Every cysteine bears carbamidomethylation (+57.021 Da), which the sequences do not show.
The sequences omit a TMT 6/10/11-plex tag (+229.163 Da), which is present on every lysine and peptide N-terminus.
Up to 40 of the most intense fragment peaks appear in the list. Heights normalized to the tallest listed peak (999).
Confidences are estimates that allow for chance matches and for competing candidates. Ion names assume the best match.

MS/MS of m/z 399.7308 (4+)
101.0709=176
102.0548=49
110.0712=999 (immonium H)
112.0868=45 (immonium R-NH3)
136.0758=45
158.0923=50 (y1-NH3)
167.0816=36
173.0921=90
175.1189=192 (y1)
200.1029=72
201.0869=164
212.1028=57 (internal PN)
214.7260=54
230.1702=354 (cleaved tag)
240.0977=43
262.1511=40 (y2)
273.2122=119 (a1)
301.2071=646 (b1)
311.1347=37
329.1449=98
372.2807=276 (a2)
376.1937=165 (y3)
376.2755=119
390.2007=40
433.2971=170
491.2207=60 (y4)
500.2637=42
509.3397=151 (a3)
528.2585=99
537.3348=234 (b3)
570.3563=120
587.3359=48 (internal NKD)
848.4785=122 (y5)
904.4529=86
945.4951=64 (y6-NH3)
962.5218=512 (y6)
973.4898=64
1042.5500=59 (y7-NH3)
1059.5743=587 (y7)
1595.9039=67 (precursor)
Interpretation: AVHPNKDNSR (near certain, 99%)
Mass error: -0.3 ppm
Share of listed intensity explained: 75%
Cleavages seen: 8 of 9
From protein: Disabled homolog 2-interacting protein (DAB2IP, Q5VWQ8)
Taxon: Homo sapiens

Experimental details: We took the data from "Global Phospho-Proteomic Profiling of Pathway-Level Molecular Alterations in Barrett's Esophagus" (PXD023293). The sample is from Homo sapiens. Conditions of this sample: material: esophageal biopsy; multiplexed: Barrett's esophagus, paired adjacent normal and non-Barrett's control biopsies. Proteolysis: trypsin. The mass spectrometer was Q Exactive HF-X. Where isotope peaks gave a fragment's charge, it was converted to its singly charged m/z.